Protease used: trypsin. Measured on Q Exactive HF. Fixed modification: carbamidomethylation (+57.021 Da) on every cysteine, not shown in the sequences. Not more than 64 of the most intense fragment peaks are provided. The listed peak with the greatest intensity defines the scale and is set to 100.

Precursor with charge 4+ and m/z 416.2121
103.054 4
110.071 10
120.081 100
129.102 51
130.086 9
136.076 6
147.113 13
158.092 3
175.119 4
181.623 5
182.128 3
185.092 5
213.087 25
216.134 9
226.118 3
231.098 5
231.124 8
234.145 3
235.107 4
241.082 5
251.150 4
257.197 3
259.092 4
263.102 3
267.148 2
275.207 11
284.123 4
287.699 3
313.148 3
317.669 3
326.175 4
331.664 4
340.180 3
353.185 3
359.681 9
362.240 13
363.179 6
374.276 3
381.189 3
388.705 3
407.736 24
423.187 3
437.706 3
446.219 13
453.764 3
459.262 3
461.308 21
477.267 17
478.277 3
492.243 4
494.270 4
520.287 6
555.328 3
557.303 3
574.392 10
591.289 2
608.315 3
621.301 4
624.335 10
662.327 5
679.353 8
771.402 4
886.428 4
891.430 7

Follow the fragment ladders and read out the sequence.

Precursor (4+) at m/z 416.2121: neutral mass 1660.819 Da.

y fragments, read from the C-terminus, starting with one water and one proton (19.018):
y1 147.113: +128.095 = K
y2 275.207: +128.094 = K
y3 362.240: +87.033 = S
y4 477.267: +115.027 = D
y5 624.335: +147.068 = F
y6 771.402: +147.067 = F
y7 886.428: +115.026 = D
From the final y ion to the whole peptide (MH+): 775.40 = residues not identified by this step

b fragments, read from the N-terminus, starting with one proton (1.007):
b? 381.189: +380.182 = residues not identified by this step
b? 494.270: +113.081 = L/I
b? 608.315: +114.045 = N
b? 679.353: +71.038 = A
b? 891.430: +212.077 = a gap consistent with D + P

Given the precursor mass, the b ion at 679.353 and the y ion at 886.428 break bonds that are 97.05 apart: P

What the steps support is [380.182 Da]LNAPDFFDSKK; they leave the rest open. L stands for leucine or isoleucine, which have the same mass.

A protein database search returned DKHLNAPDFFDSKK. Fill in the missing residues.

Gap 380.182 -> DKH (380.181)
The peptide's calculated mass is 1660.821 Da.

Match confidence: near certain, 99%
Peak annotations:
* 147.113 = y1
* 275.207 = y2
* 362.240 = y3
* 181.623 = y3++
* 477.267 = y4
* 624.335 = y5
* 771.402 = y6
* 886.428 = y7
* 492.243 = y8++
* 381.189 = b3
* 494.270 = b4
* 608.315 = b5
* 679.353 = b6
* 340.180 = b6++
* 388.705 = b7++
* 891.430 = b8
* 446.219 = b8++
* 129.102 = y1-H2O
* 130.086 = y1-NH3
* 257.197 = y2-H2O
* 226.118 = b2-H2O
* 363.179 = b3-H2O
* 591.289 = b5-NH3
* 662.327 = b6-NH3
* 331.664 = b6-NH3++
* 437.706 = b8-NH3++
* 216.134 = a2
* 185.092 = int. PD-CO
* 213.087 = int. PD
* 235.107 = int. DF-CO
* 251.150 = int. HL
* 263.102 = int. DF
* 284.123 = int. APD
* 110.071 = immonium H
* 120.081 = immonium F